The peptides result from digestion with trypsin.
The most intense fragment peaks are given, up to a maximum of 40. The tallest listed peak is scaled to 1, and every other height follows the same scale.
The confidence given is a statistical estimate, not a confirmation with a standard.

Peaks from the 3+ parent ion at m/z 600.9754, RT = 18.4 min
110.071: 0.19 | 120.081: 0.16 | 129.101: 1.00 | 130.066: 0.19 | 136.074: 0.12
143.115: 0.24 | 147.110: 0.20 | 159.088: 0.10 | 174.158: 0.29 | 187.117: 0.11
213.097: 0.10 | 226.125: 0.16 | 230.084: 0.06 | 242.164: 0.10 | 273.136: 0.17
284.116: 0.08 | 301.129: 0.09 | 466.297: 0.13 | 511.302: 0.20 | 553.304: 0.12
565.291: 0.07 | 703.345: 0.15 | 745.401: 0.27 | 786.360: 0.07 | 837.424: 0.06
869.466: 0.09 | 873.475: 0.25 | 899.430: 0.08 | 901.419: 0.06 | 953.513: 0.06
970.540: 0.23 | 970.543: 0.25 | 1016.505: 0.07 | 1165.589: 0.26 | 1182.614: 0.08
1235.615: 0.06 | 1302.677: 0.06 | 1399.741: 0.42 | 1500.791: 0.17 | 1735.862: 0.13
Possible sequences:
1. NWTPGSATIKPDVEASK (confidence 0.80)
Fragment annotation:
110.071: 0.19 "n/a" | 120.081: 0.16 "n/a" | 129.101: 1.00 "y1-18" | 130.066: 0.19 "n/a" | 136.074: 0.12 "n/a"
143.115: 0.24 "n/a" | 147.110: 0.20 "n/a" | 159.088: 0.10 "n/a" | 174.158: 0.29 "n/a" | 187.117: 0.11 "n/a"
213.097: 0.10 "n/a" | 226.125: 0.16 "n/a" | 230.084: 0.06 "n/a" | 242.164: 0.10 "n/a" | 273.136: 0.17 "a2"
284.116: 0.08 "n/a" | 301.129: 0.09 "b2" | 466.297: 0.13 "n/a" | 511.302: 0.20 "n/a" | 553.304: 0.12 "n/a"
565.291: 0.07 "n/a" | 703.345: 0.15 "n/a" | 745.401: 0.27 "n/a" | 786.360: 0.07 "n/a" | 837.424: 0.06 "n/a"
869.466: 0.09 "n/a" | 873.475: 0.25 "y8" | 899.430: 0.08 "n/a" | 901.419: 0.06 "n/a" | 953.513: 0.06 "n/a"
970.540: 0.23 "n/a" | 970.543: 0.25 "n/a" | 1016.505: 0.07 "n/a" | 1165.589: 0.26 "n/a" | 1182.614: 0.08 "n/a"
1235.615: 0.06 "n/a" | 1302.677: 0.06 "y13" | 1399.741: 0.42 "y14" | 1500.791: 0.17 "y15" | 1735.862: 0.13 "n/a"